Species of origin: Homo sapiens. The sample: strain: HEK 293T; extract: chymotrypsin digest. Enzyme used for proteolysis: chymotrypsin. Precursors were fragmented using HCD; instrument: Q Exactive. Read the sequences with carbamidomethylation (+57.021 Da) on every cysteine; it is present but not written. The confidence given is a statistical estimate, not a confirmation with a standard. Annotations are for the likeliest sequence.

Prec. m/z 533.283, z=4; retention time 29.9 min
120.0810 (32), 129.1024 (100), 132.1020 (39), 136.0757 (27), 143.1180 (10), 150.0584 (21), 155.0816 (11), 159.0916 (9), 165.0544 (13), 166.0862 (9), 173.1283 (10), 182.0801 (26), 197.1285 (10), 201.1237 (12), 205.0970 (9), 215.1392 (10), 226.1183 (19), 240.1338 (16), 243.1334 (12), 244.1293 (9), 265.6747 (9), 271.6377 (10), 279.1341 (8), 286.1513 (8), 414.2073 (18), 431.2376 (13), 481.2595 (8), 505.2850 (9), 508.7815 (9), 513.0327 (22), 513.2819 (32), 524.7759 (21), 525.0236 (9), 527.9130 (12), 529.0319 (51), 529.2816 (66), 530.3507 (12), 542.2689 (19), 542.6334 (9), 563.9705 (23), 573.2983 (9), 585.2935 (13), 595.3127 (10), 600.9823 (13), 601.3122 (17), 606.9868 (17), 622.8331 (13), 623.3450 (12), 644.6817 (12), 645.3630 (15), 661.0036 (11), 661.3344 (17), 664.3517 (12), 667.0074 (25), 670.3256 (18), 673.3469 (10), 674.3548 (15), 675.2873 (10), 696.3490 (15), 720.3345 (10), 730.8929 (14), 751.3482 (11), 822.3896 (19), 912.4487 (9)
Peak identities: y(1) +L at 132.10, y(6) at 720.33, y(8)^2 +IK at 481.26, y(11)^2 +EKE at 674.35, y(12)^2 +I at 730.89, b(2) +RE at 286.15, b(3) +Q at 414.21, b(4) +Q at 542.27, b(4)^2 at 271.64, b(5) +Q at 670.33, b(7) +IE at 912.45, b(9)^2 +KE at 585.29, b(16)^3 at 667.01, y(2)-H2O at 243.13, y(5)-H2O at 573.30, y(10)-NH3^2 at 601.31, precursor-NH3^4 at 529.03, precursor-NH3^4+i at 529.28
Top hit: REQQQIEKEIKEKDSEL (very strong)
Modified residues: none; Chemical formula: C89H152N26O34; Calculated monoisotopic mass: 2129.0964 Da; Cleavages seen: 9 of 16; Termini: one end was not made by the enzyme